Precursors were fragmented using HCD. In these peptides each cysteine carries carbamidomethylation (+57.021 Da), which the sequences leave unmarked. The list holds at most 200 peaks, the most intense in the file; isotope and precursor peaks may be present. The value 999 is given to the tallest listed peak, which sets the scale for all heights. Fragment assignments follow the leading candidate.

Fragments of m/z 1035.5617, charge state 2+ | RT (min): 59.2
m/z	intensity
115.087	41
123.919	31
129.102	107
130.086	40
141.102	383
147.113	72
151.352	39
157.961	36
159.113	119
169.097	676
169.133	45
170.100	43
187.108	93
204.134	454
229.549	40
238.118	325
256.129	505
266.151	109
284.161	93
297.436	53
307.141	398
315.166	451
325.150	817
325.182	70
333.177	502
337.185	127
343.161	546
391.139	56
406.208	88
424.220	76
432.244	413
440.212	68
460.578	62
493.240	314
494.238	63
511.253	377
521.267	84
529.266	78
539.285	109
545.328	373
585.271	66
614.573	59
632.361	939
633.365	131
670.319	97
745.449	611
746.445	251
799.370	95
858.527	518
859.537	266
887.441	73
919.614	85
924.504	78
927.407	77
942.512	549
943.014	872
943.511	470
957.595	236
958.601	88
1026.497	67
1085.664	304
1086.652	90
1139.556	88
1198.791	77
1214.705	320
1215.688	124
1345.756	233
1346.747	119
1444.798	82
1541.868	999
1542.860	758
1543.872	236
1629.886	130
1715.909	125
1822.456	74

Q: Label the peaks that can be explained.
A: y1-H2O+ (129.102), y1-NH3+ (130.086), y1+ (147.113), a2+ (159.113), b2-H2O+ (169.097), b2-H2O+ isotope (170.100), b2+ (187.108), y2+ (204.134), internal-PAS-H2O (238.118), internal-PAS (256.129), b3-H2O+ (266.151), b3+ (284.161), y3-H2O+ (315.166), y3+ (333.177), b4-H2O+ (337.185), internal-PASS (343.161), b5-H2O+ (424.220), y4+ (432.244), internal-PASSP (440.212), b6-H2O+ (511.253), b6+ (529.266), internal-PASSPV (539.285), y5+ (545.328), internal-PVMEQ (585.271), y6+ (632.361), y6+ isotope (633.365), y7+ (745.449), y7+ isotope (746.445), y8+ (858.527), y8+ isotope (859.537), y18++ (942.512), y18++ isotope (943.014), y18++ 2nd isotope (943.511), y9+ (957.595), y9+ isotope (958.601), y10+ (1085.664), y11+ (1214.705), y12+ (1345.756), y13+ (1444.798), y14+ (1541.868), y14+ isotope (1542.860), y14+ 2nd isotope (1543.872), y16+ (1715.909)

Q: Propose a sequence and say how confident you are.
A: SVPASSPVMEQVLLSLVEGK
Match probability: 99%

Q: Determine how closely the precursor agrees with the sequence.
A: Since the calculated m/z is 1035.5612, the error works out to +0.5 ppm.

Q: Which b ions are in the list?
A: b2, b3 and b6.

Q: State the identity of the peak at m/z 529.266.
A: The peak at m/z 529.266 is the ion b6+, which here means the first 6 residues (SVPASS), charge 1+.